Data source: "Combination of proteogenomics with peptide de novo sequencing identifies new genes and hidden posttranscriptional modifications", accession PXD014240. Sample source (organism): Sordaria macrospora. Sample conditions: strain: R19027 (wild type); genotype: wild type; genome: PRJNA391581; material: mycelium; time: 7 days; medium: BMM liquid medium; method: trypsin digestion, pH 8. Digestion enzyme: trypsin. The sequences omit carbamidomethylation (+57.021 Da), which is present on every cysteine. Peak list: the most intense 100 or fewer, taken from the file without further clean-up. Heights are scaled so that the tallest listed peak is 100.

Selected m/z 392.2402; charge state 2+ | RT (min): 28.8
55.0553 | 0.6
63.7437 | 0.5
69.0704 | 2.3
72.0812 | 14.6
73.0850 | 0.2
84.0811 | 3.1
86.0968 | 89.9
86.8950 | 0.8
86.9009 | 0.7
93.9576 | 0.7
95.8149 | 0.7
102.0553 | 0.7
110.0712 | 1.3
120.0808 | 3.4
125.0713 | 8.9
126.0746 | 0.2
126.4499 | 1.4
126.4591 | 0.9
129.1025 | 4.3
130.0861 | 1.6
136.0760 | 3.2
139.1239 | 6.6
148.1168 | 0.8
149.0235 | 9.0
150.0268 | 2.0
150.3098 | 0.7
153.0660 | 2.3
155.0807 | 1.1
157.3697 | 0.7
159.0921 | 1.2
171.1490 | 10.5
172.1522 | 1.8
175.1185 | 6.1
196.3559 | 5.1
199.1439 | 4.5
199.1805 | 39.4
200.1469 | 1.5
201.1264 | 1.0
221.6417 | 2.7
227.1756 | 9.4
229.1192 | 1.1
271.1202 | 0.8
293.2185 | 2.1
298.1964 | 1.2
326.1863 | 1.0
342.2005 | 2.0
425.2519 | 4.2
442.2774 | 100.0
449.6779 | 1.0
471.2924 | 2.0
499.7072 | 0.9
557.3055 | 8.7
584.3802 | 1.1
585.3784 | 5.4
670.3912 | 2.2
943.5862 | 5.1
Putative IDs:
  IIDVAPR, fairly high, 85%
Modifications: none; Elemental formula: C35H62N10O10; Theoretical neutral mass: 782.4650 Da; Error: +1.0 ppm; Matched intensity: 73%; Bonds covered: 4 of 6; Protein match: F-box domain-containing protein (SMACR_03920, A0A8S8ZZU2); Residues: 364-370; Measured neutral mass: 782.466 Da; Order not shown by the fragments: V4-P6
Assignments:
- y1, 175.1185
- y4, 442.2774
- y4^2, 221.6417
- y5, 557.3055
- y6, 670.3912
- b2, 227.1756
- b3, 342.2005
- y3-17, 326.1863
- y4-17, 425.2519
- a2, 199.1805
- ID internal, 229.1192
- immonium V, 72.0812
- immonium L/I, 86.0968
- immonium V 13C, 73.0850